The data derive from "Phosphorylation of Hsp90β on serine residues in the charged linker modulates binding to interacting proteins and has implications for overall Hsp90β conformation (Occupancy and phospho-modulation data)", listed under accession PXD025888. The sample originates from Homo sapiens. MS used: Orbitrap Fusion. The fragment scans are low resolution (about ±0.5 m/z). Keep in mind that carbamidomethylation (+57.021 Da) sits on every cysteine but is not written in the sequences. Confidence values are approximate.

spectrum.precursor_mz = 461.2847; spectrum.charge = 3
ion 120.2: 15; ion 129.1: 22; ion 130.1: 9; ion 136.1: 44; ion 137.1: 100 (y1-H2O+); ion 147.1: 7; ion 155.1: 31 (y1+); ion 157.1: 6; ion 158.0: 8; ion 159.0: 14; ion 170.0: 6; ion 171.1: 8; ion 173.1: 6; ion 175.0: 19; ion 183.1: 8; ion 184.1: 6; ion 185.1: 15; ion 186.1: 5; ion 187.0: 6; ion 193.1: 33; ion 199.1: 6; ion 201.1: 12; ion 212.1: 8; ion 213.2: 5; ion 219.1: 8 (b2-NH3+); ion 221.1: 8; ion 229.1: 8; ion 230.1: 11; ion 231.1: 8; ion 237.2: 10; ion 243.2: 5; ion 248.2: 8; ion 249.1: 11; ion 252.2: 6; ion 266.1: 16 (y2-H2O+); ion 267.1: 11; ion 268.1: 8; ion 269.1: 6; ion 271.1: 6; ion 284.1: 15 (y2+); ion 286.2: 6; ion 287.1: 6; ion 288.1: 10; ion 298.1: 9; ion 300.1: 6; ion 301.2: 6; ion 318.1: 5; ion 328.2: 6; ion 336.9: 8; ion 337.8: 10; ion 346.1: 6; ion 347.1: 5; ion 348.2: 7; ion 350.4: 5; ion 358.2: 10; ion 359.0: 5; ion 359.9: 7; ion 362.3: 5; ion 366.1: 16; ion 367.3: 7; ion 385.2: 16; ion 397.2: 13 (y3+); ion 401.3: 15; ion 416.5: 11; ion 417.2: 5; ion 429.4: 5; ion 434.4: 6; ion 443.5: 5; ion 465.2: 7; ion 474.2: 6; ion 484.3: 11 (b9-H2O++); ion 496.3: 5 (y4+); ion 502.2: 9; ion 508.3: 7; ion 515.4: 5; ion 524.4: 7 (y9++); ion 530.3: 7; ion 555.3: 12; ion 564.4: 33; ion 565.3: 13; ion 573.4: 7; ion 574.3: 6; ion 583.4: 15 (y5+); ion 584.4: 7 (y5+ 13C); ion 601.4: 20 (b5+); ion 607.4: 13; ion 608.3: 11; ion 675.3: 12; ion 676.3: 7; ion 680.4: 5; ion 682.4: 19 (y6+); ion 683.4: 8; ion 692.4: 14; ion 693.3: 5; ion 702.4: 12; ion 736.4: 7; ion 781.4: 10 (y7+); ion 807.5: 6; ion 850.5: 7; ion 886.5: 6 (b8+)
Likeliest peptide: VK(+8)VEHVVSVLEK(+8)
Confidence in the match: 0.99
PTMs: a heavy SILAC label on K2 and a heavy SILAC label on K12
Chemical formula: C50[13C]12H108N12[15N]4O18
Theoretical neutral mass: 1380.8311 Da
Mass error: +0.8 ppm
Bond coverage: 8 of 11
From protein: UDP-glucose:glycoprotein glucosyltransferase 1 (UGGT1, Q9NYU2)
Location: 584-595
Observed mass: 1380.832 Da
Order not fixed by the main ion series: V1-V3, E4-H5